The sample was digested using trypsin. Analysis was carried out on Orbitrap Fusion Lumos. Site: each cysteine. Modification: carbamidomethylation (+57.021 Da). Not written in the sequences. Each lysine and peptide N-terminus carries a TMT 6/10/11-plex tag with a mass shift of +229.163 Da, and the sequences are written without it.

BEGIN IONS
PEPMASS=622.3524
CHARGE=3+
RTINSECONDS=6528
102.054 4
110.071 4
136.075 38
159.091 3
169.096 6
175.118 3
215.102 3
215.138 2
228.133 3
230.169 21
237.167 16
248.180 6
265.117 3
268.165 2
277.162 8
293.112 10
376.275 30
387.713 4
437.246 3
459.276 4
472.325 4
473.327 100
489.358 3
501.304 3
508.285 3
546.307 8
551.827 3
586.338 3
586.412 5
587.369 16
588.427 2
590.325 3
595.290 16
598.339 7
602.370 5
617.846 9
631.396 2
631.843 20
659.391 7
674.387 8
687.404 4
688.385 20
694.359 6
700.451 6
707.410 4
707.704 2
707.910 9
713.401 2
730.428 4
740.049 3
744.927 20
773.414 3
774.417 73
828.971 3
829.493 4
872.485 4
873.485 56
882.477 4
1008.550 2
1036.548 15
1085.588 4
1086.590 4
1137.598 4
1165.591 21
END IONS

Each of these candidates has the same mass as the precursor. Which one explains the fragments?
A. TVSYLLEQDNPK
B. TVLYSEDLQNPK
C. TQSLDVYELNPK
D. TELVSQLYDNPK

C: TQSLDVYELNPK. Matched b and y fragment ions: 4 for A, 4 for B, 13 for C and 4 for D.

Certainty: 0.99
Peak identities:
- 473.327: y2
- 774.417: b5
- 873.485: b6
- 136.075: Imm-Y
- 376.275: y1
- 230.169: intact tag
- 1165.591: b8
- 587.369: y3
- 237.167: y2++
- 1036.548: b7
- 293.112: internal-YE
- 546.307: b3
- 659.391: b4
- 700.451: y4
- 459.276: b2
- 102.054: Imm-E
- 1137.598: a8
- 829.493: y5
- 265.117: internal-YE-CO
- 228.133: internal-LN
- 215.102: internal-DV
- 1008.550: a7
- 631.396: a4